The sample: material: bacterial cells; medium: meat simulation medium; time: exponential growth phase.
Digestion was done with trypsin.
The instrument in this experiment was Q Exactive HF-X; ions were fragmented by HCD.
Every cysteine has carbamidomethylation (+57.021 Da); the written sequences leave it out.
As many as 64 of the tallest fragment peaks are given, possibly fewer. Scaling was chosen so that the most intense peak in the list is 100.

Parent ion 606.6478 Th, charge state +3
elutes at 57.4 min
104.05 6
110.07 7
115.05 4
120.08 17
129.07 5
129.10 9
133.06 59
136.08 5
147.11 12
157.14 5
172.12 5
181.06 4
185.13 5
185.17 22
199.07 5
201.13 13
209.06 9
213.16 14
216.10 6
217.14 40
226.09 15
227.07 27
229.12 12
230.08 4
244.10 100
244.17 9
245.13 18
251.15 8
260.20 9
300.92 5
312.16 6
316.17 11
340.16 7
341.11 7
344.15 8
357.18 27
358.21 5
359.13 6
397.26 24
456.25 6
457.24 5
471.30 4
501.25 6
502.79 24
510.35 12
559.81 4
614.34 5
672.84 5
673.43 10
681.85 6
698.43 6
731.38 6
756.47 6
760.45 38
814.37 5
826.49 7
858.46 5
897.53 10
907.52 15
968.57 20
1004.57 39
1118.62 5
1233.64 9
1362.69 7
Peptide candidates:
1. DQLVEDNPFSYIHLK: very strong, 99%
Share of listed intensity explained: 66% | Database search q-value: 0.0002 | Protein match: Tyrosine recombinase XerC (xerC, A0AAW8RBG4) | Order not shown by the fragments: D1-Q2, S10-Y11
Annotation: 147.11 -> y(1) +K; 260.20 -> y(2) +L; 397.26 -> y(3) +H; 510.35 -> y(4) +I; 760.45 -> y(6) +SY; 907.52 -> y(7) +F; 1004.57 -> y(8) +P; 502.79 -> y(8)(2+); 1118.62 -> y(9) +N; 559.81 -> y(9)(2+); 1233.64 -> y(10) +D; 1362.69 -> y(11) +E; 681.85 -> y(11)(2+); 731.38 -> y(12)(2+) +V; 244.10 -> b(2) +DQ; 357.18 -> b(3) +L; 456.25 -> b(4) +V; 814.37 -> b(7) +EDN; 129.10 -> y(1)-18; 672.84 -> y(11)-18(2+); 226.09 -> b(2)-18; 227.07 -> b(2)-17; 340.16 -> b(3)-17; 216.10 -> a(2); 185.17 -> int. LV-28; 201.13 -> int. VE-28; 213.16 -> int. LV; 229.12 -> int. VE; 230.08 -> int. DN; 251.15 -> int. IH; 341.11 -> int. EDN-18; 344.15 -> int. VED; 359.13 -> int. EDN; 501.25 -> int. SYIH; 110.07 -> H immonium; 120.08 -> F immonium; 136.08 -> Y immonium